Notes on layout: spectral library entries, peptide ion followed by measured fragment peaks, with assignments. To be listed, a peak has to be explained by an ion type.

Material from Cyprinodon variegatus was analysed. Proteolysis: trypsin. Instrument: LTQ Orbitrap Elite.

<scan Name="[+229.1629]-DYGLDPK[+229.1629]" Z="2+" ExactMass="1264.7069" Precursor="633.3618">
<x>136.076 230.170 317.202 345.197 376.276 473.329 480.266 508.260 537.290 565.282 588.356 650.370 678.366 758.462 793.392 1265.715</x>
<RelativeIntensity>3.7 50.3 2.6 37.1 13.4 100.0 9.3 8.1 2.3 24.4 4.6 12.8 11.7 2.3 64.3 18.6</RelativeIntensity>
<assignment>"imm. Y" "cleaved tag" "a1+" "b1+" "y1+" "y2+" "a2+" "b2+" "a3+" "b3+" "y3+" "a4+" "b4+" "y5+" "b5+" "prec+"</assignment>
</scan>
Posterior probability: 99%